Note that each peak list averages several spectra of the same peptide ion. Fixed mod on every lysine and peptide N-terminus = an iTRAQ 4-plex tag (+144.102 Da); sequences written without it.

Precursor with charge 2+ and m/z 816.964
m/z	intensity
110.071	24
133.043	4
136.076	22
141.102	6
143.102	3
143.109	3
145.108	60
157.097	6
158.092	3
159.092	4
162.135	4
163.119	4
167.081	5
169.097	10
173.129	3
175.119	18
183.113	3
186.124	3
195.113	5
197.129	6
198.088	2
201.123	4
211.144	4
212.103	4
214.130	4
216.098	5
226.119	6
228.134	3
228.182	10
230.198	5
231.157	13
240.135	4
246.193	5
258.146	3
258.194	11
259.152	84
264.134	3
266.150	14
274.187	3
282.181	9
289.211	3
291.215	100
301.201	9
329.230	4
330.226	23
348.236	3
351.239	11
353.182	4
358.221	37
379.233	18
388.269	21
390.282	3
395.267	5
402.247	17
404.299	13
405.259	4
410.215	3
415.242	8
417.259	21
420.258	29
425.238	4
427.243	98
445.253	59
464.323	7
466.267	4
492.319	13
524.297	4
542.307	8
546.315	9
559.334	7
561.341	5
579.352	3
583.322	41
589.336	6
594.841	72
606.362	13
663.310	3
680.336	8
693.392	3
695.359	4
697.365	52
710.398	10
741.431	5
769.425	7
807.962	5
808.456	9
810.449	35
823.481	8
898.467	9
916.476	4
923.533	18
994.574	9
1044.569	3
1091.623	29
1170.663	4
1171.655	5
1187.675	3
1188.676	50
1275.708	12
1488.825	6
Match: NVSPPALLNYEK, probability 0.99
Formula: C69[13C]6H121N17[15N]2O21
Calculated monoisotopic mass: 1631.9126 Da
Cleavages seen: 11 of 11
Order not fixed by the main ion series: none
Fragment matches: y1 (291.22), y2 (420.26), y3 (583.32), y4 (697.37), y5 (810.45), y6 (923.53), y7 (994.57), y8 (1091.62), y8²⁺ (546.32), y9 (1188.68), y9²⁺ (594.84), y10 (1275.71), b1 (259.15), b2 (358.22), b3 (445.25), b4 (542.31), b6 (710.40), b7 (823.48), y1-NH3 (274.19), y2-H2O (402.25), y4-NH3 (680.34), y9-H2O (1170.66), y9-NH3 (1171.66), b3-H2O (427.24), b4-H2O (524.30), a1 (231.16), a2 (330.23), a3 (417.26), parent-H2O²⁺ (807.96), parent-NH3²⁺ (808.46), PA-CO internal (141.10), PA internal (169.10), PP internal (195.11), LN internal (228.13), PPA internal (266.15), PAL internal (282.18), SPPA internal (353.18), PPAL internal (379.23), PALL internal (395.27), PPALL internal (492.32), PPALLN internal (606.36), imm. Y (136.08), intact tag (145.11)

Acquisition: Origin (species): Plasmodium falciparum. MS2 fragmentation method: HCD.